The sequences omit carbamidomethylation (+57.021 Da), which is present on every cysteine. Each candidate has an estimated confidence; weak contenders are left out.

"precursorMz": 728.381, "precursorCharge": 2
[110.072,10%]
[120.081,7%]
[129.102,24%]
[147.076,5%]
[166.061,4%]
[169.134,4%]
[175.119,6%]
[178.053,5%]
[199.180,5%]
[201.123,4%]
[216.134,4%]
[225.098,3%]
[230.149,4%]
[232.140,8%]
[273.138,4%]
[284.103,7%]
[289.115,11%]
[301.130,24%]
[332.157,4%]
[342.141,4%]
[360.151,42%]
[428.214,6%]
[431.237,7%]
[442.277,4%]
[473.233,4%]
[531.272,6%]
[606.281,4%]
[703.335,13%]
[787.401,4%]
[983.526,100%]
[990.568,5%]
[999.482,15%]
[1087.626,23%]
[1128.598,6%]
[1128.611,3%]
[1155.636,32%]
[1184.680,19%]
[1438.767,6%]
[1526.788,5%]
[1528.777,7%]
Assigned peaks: {"y1": 175.119, "y2": 232.140, "y4": 431.237, "y7": 787.401, "y9": 983.526, "b3": 289.115, "b4": 360.151, "b5": 473.233, "b4-H2O": 342.141, "a2": 147.076, "a4": 332.157, "internal QLDA": 428.214}
Proposed peptides:
1) SSNAIPVQLDAQGR, 0.99
Mods: none
Molecular formula: C60H102N20O22
Theoretical neutral mass: 1454.7478 Da
Share of listed intensity explained: 44%
Backbone bonds with an ion: 7 of 13
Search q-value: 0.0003
Protein: SKI-interacting protein SKIP SNW domain-containing protein (NEMVEDRAFT_v1g243279, A7S6X7)
Position in protein: 85-98
Taxon: Nematostella vectensis
Observed mass: 1454.747 Da
Residues whose order the peaks leave open: S1-N3, P6-V7, Q8-D10, A11-Q12

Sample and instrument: The origin of the sample is Nematostella vectensis. Protease: trypsin. Mass spectrometer: Q Exactive. The peak lists were processed by MaxQuant, which moves fragments of known charge to their 1+ m/z.